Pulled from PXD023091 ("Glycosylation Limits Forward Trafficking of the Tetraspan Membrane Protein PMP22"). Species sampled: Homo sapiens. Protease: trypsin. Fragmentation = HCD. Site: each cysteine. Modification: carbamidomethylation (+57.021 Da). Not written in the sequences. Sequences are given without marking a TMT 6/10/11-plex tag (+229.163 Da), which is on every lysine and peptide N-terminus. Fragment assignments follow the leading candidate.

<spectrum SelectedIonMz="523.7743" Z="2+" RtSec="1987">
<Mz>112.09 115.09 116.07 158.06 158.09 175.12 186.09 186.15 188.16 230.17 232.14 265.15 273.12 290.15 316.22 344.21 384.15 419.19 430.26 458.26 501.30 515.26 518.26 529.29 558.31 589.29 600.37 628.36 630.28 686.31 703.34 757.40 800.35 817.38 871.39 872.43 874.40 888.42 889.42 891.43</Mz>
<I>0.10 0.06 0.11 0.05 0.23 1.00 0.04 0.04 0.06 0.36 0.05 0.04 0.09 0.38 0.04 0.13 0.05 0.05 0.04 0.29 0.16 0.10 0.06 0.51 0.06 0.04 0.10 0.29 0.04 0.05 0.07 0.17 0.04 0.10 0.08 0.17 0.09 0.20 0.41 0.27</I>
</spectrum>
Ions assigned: {"Imm-R-NH3": 112.09, "y1-NH3": 158.09, "y1": 175.12, "int(NA)": 186.09, "tag ion": 230.17, "y2-NH3": 273.12, "y2": 290.15, "a1": 316.22, "b1": 344.21, "y3": 419.19, "a2": 430.26, "b2": 458.26, "a3": 501.30, "p-NH3(2+)": 515.26, "y4": 518.26, "b3": 529.29, "y5": 589.29, "a4": 600.37, "b4": 628.36, "y6-NH3": 686.31, "y6": 703.34, "b5": 757.40, "b6": 872.43}
ID: NNAVEDR
Confidence in the match: 0.99
Elemental formula: C39[13C]4H72N13[15N]O16; Calculated mass: 1045.5355 Da; Explained intensity: 72%; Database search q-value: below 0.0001; Taxon: Homo sapiens; Residues the ladder does not order: none